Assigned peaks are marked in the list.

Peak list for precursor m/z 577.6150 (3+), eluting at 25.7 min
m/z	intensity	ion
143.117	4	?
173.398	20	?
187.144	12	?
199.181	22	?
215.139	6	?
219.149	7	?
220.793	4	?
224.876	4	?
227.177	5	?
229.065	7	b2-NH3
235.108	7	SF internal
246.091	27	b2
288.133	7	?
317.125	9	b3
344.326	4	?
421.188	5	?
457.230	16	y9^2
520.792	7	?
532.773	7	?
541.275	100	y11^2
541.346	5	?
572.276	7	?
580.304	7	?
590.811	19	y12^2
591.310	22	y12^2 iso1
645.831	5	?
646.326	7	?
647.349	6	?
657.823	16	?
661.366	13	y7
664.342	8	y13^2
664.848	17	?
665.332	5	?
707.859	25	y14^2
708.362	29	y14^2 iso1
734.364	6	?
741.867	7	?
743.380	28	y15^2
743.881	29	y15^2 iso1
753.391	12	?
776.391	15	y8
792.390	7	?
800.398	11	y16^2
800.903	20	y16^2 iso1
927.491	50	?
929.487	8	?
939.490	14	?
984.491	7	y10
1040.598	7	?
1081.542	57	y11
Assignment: MNASFVPAHDGSAASLR
Certainty: 99%
Formula: C73H115N23O24S
Monoisotopic mass: 1729.8206 Da
Mass error: +1.5 ppm
Explained intensity: 60%
Cleavages seen: 10 of 16
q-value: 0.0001
Observed mass: 1729.823 Da
Order not fixed by the main ion series: G11-R17

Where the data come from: Organism(s): Ferrimicrobium acidiphilum DSM 19497. Sample conditions: run type: fraction series; strain: DSM 19497; material: cells; fraction: basic reverse phase fraction 09. Digestion of the proteins employed trypsin. Instrument = Orbitrap Fusion; fragmentation = HCD.